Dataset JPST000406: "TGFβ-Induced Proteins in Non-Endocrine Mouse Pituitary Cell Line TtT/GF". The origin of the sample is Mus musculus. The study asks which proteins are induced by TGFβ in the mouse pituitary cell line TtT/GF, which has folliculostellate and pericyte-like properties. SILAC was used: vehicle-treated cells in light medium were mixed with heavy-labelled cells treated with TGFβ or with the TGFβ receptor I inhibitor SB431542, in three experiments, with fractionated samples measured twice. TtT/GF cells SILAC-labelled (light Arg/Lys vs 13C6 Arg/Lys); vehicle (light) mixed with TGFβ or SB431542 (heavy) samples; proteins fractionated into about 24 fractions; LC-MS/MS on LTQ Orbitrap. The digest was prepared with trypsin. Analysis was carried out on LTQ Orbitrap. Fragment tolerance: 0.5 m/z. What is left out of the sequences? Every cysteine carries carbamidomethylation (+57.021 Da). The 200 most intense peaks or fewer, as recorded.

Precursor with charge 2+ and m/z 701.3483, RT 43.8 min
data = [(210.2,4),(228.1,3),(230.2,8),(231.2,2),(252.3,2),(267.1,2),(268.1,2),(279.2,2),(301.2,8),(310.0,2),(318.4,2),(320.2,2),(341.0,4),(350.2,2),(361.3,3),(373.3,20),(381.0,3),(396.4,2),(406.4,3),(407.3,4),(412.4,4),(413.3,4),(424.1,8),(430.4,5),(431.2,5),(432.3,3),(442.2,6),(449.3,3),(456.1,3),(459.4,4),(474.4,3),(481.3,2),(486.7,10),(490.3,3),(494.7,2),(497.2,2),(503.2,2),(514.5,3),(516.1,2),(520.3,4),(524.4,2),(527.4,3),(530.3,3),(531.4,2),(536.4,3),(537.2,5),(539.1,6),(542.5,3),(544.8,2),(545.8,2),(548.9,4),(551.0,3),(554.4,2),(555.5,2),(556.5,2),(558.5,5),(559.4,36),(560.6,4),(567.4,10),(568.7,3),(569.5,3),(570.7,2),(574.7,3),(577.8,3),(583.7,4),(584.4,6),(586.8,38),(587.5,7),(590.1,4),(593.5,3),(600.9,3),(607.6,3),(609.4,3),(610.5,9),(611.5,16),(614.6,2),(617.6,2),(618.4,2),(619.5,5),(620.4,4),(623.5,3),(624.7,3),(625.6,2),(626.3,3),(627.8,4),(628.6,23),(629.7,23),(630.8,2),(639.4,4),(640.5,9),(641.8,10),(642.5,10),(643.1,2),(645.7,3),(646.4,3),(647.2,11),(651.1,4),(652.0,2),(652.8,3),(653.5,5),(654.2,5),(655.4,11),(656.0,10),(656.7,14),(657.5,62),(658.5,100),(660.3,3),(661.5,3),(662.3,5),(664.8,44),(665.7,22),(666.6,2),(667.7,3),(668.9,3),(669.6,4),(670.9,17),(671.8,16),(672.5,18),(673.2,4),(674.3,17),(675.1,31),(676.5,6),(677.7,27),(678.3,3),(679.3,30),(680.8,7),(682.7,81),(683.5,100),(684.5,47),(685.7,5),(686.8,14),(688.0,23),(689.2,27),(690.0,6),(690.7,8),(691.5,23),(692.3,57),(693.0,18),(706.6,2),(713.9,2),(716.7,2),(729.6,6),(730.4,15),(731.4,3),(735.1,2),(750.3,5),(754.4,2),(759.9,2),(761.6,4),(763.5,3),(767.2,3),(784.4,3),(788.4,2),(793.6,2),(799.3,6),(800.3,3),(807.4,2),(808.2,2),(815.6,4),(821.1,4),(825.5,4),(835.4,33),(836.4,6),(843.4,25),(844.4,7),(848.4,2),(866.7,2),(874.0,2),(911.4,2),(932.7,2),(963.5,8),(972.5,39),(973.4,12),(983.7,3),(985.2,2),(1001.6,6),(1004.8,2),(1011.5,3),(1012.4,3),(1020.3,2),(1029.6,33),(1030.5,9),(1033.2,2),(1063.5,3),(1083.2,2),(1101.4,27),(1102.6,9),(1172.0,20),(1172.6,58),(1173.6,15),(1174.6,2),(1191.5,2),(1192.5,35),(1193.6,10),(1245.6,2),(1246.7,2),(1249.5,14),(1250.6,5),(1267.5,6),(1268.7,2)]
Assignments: 210.2: y2+ | 373.3: y3+ | 559.4: y4+ | 672.5: y5+ | 835.4: y6+ | 972.5: y7+ | 486.7: y7++ | 1101.4: y8+ | 1172.6: y9+ | 586.8: y9++ | 230.2: b2+ | 301.2: b3+ | 567.4: b5+ | 730.4: b6+ | 843.4: b7+ | 1029.6: b8+ | 1192.5: b9+ | 1249.5: b10+ | 655.4: y5-NH3+ | 1011.5: b8-H2O+ | 1012.4: b8-NH3+ | 692.3: precursor-H2O++ | 731.4: b6+ isotope | 836.4: y6+ isotope | 844.4: b7+ isotope | 973.4: y7+ isotope | 1030.5: b8+ isotope | 1173.6: y9+ isotope | 1193.6: b9+ isotope | 1250.6: b10+ isotope
Candidate: TQAEHYLWYGK[Label:13C(6)]
Certainty: confident
PTMs: a heavy SILAC label on K11
Chemical formula: C60[13C]6H90N16O18
Share of listed intensity explained: 30%
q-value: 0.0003
From protein: Advillin (Avil, O88398)
Residues the ladder does not order: T1-Q2